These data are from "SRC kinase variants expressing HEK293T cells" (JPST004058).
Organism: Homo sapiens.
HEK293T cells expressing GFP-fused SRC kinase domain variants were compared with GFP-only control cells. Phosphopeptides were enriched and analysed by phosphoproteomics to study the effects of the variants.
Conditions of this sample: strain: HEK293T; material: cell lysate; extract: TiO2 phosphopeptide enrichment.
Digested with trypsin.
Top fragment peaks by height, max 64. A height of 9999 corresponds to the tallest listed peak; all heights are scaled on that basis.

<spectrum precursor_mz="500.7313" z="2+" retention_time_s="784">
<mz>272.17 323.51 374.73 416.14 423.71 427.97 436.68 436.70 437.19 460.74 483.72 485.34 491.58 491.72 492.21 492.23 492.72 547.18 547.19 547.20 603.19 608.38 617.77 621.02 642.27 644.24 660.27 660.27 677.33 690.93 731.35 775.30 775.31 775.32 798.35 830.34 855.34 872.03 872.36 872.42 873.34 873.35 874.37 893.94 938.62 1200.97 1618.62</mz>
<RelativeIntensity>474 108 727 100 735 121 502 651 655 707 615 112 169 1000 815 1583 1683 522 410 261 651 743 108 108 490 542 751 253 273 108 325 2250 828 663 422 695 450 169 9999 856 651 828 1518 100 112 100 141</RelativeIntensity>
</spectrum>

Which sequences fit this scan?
{"KPDIY[+79.9663]ER": 0.98}

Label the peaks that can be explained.
mz,ion
436.68,y6²⁺
491.72,precursor-H2O²⁺
492.21,precursor-NH3²⁺
547.19,y3
642.27,y4-H2O
660.27,y4
775.30,y5
855.34,y6-NH3
872.36,y6

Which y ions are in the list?
y3, y4, y5 and y6.